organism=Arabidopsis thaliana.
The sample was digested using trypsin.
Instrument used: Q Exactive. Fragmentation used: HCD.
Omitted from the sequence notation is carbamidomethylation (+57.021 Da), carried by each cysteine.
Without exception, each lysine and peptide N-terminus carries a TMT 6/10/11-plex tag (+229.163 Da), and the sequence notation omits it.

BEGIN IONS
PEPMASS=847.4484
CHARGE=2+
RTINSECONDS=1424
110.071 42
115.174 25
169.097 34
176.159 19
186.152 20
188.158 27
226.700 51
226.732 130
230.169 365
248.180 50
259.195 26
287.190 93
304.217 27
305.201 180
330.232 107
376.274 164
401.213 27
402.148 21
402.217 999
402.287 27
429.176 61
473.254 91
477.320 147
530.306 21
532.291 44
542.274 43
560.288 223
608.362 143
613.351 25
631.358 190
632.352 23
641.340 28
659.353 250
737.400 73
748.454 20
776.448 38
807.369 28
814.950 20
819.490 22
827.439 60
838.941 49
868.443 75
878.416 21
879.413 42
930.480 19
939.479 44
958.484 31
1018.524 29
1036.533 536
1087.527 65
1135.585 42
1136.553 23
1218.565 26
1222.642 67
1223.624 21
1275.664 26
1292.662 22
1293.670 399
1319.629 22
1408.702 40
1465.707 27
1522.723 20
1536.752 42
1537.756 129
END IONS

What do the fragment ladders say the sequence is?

Neutral mass 1692.882 Da (precursor m/z 847.4484, 2+).

Starting from water plus a proton (19.018), the y series reads from the C-terminus:
y1 376.274: +357.256 = K(+229.16)
y2 477.320: +101.046 = T
y3 608.362: +131.042 = M
y4 737.400: +129.038 = E
y5 868.443: +131.043 = M
y6 939.479: +71.036 = A
y7 1036.533: +97.054 = P
y9 1222.642: +186.109 = perhaps S + V (order unknown)
y10 1293.670: +71.028 = A
Delta mass, final y ion to intact peptide (MH+): 400.22 = perhaps G + N, after taking off the terminal +229.16 (order unknown)

Sequence with mass gaps: {400.22}A{186.109}PAMEMTK.

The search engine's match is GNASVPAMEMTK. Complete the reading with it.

400.22 Da is (+229.16)-GN, whose residues add up to 400.227.
186.109 Da is SV, whose residues add up to 186.100.
The peptide's calculated mass is 1692.894 Da.

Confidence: 99%
Ion assignments:
230.169  whole tag
259.195  a1
287.190  b1
376.274  y1
429.176  int(PAME)
477.320  y2
542.274  b4-17
608.362  y3
641.340  b5-17
737.400  y4
838.941  precursor-17(2+)
868.443  y5
939.479  y6
1018.524  y7-18
1036.533  y7
1222.642  y9
1275.664  y10-18
1293.670  y10